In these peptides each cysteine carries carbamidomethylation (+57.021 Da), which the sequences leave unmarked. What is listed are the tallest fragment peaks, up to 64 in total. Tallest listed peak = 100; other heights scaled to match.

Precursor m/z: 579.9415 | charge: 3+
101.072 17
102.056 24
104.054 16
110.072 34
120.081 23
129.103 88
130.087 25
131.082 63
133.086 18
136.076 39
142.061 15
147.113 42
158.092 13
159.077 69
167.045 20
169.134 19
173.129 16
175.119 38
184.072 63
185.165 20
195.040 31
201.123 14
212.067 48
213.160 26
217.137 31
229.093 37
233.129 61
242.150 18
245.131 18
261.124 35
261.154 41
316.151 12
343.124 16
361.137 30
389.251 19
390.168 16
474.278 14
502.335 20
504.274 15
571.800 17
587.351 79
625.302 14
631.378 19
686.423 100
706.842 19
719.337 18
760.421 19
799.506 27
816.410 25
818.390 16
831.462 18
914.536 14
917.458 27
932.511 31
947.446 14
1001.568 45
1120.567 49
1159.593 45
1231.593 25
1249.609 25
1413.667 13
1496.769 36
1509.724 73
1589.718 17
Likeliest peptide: NNPYEGMTAEEIKNK (prob. 99%)
PTMs: none | Molecular formula: C73H116N20O27S | Monoisotopic mass: 1736.8039 Da | Explained intensity: 39% | Bonds covered: 12 of 14 | Protein match: STI1 domain-containing protein (Tb06.4F7.320, Q585Z8) | Residues: 130-144 | Observed mass: 1736.803 Da | Stretches of unproven order: G6-M7
Matched peaks:
101.072 17 ?
102.056 24 imm E
104.054 16 imm M
110.072 34 ?
120.081 23 ?
129.103 88 y1-H2O
130.087 25 y1-NH3
131.082 63 y2++
133.086 18 ?
136.076 39 imm Y
142.061 15 ?
147.113 42 y1
158.092 13 ?
159.077 69 ?
167.045 20 ?
169.134 19 ?
173.129 16 ?
175.119 38 ?
184.072 63 ?
185.165 20 ?
195.040 31 ?
201.123 14 ?
212.067 48 b2-NH3
213.160 26 ?
217.137 31 ?
229.093 37 b2
233.129 61 ?
242.150 18 ?
245.131 18 ?
261.124 35 ?
261.154 41 y2
316.151 12 ?
343.124 16 ?
361.137 30 ?
389.251 19 y3
390.168 16 int(PYE)
474.278 14 ?
502.335 20 y4
504.274 15 ?
571.800 17 ?
587.351 79 ?
625.302 14 ?
631.378 19 y5
686.423 100 ?
706.842 19 y12++
719.337 18 ?
760.421 19 y6
799.506 27 ?
816.410 25 ?
818.390 16 ?
831.462 18 y7
914.536 14 ?
917.458 27 ?
932.511 31 y8
947.446 14 ?
1001.568 45 ?
1120.567 49 y10
1159.593 45 ?
1231.593 25 y11-H2O
1249.609 25 y11
1413.667 13 ?
1496.769 36 ?
1509.724 73 y13
1589.718 17 ?

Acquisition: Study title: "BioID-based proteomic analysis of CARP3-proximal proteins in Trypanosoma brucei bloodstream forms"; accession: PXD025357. This one is from Trypanosoma brucei. Recorded for this sample: material: cells; time: bloodstream form. The protein sample was treated with trypsin for digestion. Measurements were performed with Q Exactive as the instrument. These are deconvoluted peaks, so an ion of higher charge, the precursor included, can appear at its 1+ m/z.